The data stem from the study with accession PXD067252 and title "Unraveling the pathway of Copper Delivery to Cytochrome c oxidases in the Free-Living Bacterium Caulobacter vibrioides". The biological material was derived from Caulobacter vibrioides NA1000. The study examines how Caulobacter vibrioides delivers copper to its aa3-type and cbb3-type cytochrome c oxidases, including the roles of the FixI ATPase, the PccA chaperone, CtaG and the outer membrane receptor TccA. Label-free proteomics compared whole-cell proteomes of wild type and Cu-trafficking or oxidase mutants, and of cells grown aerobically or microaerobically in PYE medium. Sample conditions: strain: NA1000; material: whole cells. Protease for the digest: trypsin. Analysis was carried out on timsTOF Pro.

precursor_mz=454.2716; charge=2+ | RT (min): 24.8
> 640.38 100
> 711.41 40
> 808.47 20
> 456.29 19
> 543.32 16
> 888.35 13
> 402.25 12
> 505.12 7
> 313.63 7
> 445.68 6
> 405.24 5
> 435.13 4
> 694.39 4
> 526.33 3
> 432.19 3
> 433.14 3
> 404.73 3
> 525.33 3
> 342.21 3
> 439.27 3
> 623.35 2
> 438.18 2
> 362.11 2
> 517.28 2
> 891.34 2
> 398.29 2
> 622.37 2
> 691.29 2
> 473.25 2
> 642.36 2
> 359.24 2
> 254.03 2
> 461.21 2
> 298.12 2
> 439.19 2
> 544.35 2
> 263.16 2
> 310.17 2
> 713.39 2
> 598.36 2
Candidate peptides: {"VPAPSPLAR": "99%"}
Mods: none
Formula: C41H70N12O11
Calculated mass: 906.5287 Da
Precursor mass error: -0.1 ppm
Bond coverage: 6 of 8
Protein match: DNA 3'-5' helicase (addA, A0A0H3CCR6)
Position in protein: 971-979
Order not fixed by the main ion series: L7-R9
Annotation:
263.16	y5-H2O++
342.21	y3-NH3+
359.24	y3+
404.73	y8++
439.27	y4-NH3+
456.29	y4+
543.32	y5+
622.37	y6-H2O+
623.35	y6-NH3+
640.38	y6+
694.39	y7-NH3+
711.41	y7+
808.47	y8+